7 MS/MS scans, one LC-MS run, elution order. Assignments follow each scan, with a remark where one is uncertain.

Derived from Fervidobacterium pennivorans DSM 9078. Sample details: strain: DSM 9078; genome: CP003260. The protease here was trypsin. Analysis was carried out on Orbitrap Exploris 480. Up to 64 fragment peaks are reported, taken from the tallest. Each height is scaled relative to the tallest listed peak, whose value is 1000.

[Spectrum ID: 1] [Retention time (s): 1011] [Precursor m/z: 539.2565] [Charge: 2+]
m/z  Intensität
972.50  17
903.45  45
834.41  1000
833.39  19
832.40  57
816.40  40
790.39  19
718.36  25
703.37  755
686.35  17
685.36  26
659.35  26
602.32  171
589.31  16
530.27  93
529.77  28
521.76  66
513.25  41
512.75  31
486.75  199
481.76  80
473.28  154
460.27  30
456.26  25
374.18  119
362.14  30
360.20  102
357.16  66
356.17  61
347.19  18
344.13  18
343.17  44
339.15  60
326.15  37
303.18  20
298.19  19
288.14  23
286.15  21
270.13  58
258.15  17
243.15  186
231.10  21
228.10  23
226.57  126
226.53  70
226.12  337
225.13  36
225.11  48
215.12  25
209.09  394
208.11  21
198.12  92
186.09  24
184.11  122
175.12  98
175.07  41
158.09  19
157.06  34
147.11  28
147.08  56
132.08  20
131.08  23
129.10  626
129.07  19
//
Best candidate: SSANEELAEK, probability 90%
Formula: C43H72N12O20
Organism: Fervidobacterium pennivorans
Termini: one end was not made by the enzyme
Peak assignments: y1-H2O = 129.10 | a2 = 147.08 | y1 = 147.11 | b2-H2O = 157.06 | b2 = 175.07 | b3-H2O = 228.10 | y2-H2O = 258.15 | y3 = 347.19 | y4 = 460.27 | y6 = 718.36 | y7 = 832.40 | y8 = 903.45

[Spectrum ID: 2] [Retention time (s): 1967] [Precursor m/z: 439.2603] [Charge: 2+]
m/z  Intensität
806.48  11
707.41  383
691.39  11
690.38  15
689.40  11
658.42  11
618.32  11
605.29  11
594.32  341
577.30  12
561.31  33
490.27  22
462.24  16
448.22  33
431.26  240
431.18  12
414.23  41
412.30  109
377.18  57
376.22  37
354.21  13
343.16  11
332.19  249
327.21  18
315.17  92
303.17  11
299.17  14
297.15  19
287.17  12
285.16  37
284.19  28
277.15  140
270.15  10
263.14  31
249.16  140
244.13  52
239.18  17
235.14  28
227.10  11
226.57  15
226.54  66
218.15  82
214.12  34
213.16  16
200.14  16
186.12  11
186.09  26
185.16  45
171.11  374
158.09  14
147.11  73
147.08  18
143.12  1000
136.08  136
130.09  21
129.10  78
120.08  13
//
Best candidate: AVLYVNAK, probability 99%
Formula: C41H68N10O11
Organism: Fervidobacterium pennivorans
Termini: one end was not made by the enzyme
Peak assignments: y1-H2O = 129.10 | y1-NH3 = 130.09 | imm Y = 136.08 | a2 = 143.12 | y1 = 147.11 | internal NA-CO = 158.09 | b2 = 171.11 | internal VL-CO = 185.16 | internal NA = 186.09 | internal VN-CO = 186.12 | y2-H2O = 200.14 | internal VL = 213.16 | internal VN = 214.12 | y2 = 218.15 | internal YV-CO = 235.14 | internal LY-CO = 249.16 | internal YV = 263.14 | internal LY = 277.15 | b3 = 284.19 | internal VNA = 285.16 | y3-NH3 = 315.17 | y3 = 332.19 | y6++ = 354.21 | internal VLY = 376.22 | internal YVN = 377.18 | y4-NH3 = 414.23 | y4 = 431.26 | internal YVNA = 448.22 | internal LYVN = 490.27 | y5-NH3 = 577.30 | y5 = 594.32 | y6-NH3 = 690.38 | y6 = 707.41 | y7 = 806.48

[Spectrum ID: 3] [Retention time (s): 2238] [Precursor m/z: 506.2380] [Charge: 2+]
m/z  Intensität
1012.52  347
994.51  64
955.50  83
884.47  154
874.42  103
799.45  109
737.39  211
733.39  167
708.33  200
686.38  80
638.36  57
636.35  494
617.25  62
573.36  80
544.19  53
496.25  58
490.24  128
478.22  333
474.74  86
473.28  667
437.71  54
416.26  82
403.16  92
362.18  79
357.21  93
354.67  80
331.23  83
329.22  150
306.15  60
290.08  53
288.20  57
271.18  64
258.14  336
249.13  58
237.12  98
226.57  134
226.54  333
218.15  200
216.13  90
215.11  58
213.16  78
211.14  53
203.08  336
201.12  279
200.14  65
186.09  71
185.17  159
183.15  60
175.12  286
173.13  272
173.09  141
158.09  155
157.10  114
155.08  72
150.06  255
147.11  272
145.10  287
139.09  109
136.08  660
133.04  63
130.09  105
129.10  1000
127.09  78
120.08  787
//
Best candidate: M[Oxidation]MC[Carbamidomethyl]ELIAK, probability 60% or MM[Oxidation]C[Carbamidomethyl]ELIAK, probability 30%
The peaks do not settle the modification site.
Organism: Fervidobacterium pennivorans
Peak assignments for the first candidate: y1-H2O = 129.10 | y1-NH3 = 130.09 | imm C(cam) = 133.04 | y1 = 147.11 | y2-H2O = 200.14 | y2-NH3 = 201.12 | y2 = 218.15 | y3 = 331.23 | y5 = 573.36 | b5-CH4SO = 617.25 | y6 = 733.39

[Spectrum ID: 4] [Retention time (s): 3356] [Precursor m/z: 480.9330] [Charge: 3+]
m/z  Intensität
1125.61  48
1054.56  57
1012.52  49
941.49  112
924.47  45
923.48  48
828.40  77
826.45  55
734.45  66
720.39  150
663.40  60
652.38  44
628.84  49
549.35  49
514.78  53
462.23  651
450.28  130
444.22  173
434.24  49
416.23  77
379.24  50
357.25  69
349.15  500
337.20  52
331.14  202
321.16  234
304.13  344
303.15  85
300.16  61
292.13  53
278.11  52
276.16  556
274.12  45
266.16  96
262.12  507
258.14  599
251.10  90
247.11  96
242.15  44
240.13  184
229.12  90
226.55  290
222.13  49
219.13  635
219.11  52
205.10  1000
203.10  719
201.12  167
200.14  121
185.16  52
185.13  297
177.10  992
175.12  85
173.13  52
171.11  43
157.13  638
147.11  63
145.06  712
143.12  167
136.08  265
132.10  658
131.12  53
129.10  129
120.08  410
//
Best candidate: LALDYNVAHKLPS, probability 55% or anything else, probability 45%
Peak assignments: imm Y = 136.08 | a2 = 157.13 | b2 = 185.13 | y2 = 203.10 | y9++ = 514.78 | y11++ = 628.84 | y6 = 652.38 | b10 = 1125.61

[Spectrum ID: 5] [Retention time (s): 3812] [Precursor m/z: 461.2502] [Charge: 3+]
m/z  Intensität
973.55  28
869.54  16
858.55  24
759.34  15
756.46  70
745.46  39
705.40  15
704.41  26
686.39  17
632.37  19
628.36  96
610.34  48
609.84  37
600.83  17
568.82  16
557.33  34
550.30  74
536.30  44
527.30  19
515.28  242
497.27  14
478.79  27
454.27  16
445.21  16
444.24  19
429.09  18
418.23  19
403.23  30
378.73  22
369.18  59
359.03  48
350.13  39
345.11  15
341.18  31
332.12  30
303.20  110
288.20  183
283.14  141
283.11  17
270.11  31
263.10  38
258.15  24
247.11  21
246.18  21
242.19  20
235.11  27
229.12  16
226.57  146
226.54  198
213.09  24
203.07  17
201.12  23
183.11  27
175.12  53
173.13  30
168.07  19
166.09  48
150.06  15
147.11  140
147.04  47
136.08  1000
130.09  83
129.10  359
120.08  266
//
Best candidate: YFDSLKIPDGVK, probability 99%
Formula: C65H100N14O19
Organism: Fervidobacterium pennivorans
Termini: one end was not made by the enzyme
Peak assignments: imm F = 120.08 | y1-H2O = 129.10 | y1-NH3 = 130.09 | imm Y = 136.08 | y1 = 147.11 | internal SL-CO = 173.13 | internal SL-H2O = 183.11 | internal SL = 201.12 | internal DS = 203.07 | internal PD = 213.09 | internal FD-CO = 235.11 | internal LK = 242.19 | y2 = 246.18 | y5++ = 258.15 | internal FD = 263.10 | internal PDG = 270.11 | a2 = 283.14 | y3 = 303.20 | internal FDS-H2O = 332.12 | internal FDS = 350.13 | b6-NH3++ = 369.18 | y7++ = 378.73 | y4 = 418.23 | internal DSLK = 444.24 | internal KIPD = 454.27 | y9++ = 478.79 | y5-H2O = 497.27 | y5 = 515.28 | y10-H2O++ = 527.30 | y10++ = 536.30 | y11-H2O++ = 600.83 | y11++ = 609.84 | y11++ M+1 = 610.34 | y6 = 628.36 | y7 = 756.46 | y8 = 869.54

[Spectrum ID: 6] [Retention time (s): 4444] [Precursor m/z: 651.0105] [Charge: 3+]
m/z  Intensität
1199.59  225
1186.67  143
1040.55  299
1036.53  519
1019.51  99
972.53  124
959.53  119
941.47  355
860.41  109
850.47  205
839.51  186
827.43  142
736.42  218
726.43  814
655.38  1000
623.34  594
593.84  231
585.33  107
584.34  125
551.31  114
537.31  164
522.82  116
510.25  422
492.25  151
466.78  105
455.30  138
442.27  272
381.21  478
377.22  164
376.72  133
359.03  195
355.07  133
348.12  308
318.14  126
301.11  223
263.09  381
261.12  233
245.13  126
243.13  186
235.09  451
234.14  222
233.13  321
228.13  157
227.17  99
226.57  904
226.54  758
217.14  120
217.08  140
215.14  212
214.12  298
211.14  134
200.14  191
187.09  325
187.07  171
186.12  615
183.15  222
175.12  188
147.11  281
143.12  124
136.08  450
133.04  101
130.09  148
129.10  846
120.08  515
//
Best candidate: NVKLEAPYGENILEFSK, probability 99%
Formula: C89H139N21O28
Organism: Fervidobacterium pennivorans
Termini: one end was not made by the enzyme
Peak assignments: imm F = 120.08 | y1-H2O = 129.10 | y1-NH3 = 130.09 | imm Y = 136.08 | y1 = 147.11 | a2 = 186.12 | b2 = 214.12 | y2 = 234.14 | internal GEN = 301.11 | internal PYG = 318.14 | b7++ = 376.72 | y3 = 381.21 | internal KLEA = 442.27 | b4 = 455.30 | y4-H2O = 492.25 | y4 = 510.25 | b5 = 584.34 | y5 = 623.34 | b6 = 655.38 | y6 = 736.42 | y7 = 850.47 | y9-NH3 = 1019.51 | y9 = 1036.53 | y10 = 1199.59

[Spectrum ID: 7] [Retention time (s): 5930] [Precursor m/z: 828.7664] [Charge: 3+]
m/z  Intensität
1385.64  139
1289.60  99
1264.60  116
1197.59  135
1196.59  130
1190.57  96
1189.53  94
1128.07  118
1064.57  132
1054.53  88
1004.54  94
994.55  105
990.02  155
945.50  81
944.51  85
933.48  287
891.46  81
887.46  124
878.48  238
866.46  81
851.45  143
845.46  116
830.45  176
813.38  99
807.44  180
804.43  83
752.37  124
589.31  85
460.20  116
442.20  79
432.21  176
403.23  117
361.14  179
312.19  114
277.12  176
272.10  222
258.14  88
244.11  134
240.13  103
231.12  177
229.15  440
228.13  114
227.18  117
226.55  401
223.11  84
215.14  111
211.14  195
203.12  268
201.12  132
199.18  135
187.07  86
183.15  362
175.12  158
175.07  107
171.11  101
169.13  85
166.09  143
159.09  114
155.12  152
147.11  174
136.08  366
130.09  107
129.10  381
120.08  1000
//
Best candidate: ILEGDPHSIVEAMTIAGYAIGAQK, probability 60% or anything else, probability 40%
Peak assignments: y1-H2O = 129.10 | y1-NH3 = 130.09 | imm Y = 136.08 | y1 = 147.11 | a2 = 199.18 | b2 = 227.18 | y2-NH3 = 258.14 | y4 = 403.23 | y8 = 807.44 | y9 = 878.48